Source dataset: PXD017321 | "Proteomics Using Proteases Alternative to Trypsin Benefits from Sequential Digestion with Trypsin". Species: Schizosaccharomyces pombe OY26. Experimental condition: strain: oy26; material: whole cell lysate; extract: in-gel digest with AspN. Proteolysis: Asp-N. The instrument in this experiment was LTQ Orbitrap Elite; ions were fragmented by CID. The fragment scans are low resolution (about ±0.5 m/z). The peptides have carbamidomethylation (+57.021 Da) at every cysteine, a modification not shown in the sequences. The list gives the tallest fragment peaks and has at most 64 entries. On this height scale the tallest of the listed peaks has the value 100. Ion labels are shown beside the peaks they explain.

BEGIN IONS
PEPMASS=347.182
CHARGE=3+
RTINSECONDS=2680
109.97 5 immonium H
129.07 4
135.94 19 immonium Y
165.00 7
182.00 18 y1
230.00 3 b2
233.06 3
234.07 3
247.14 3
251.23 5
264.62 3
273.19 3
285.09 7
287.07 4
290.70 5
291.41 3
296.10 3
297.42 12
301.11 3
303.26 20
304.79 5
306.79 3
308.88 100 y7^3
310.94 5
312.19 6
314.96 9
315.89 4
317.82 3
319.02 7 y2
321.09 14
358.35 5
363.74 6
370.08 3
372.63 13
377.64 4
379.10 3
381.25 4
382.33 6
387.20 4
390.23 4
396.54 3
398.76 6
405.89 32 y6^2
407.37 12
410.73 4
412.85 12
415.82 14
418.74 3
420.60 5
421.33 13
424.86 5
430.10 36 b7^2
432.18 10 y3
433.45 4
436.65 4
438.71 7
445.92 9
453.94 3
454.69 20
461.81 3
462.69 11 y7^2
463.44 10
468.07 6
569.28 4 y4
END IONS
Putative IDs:
- DNKLHIHY: 0.99
Mods: none; Formula: C47H70N14O13; Monoisotopic mass: 1038.5247 Da; Matched intensity: 42%; Bond coverage: 6 of 7; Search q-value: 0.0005; Taxon: Schizosaccharomyces pombe; Precursor neutral mass: 1038.524 Da; Order not shown by the fragments: K3-L4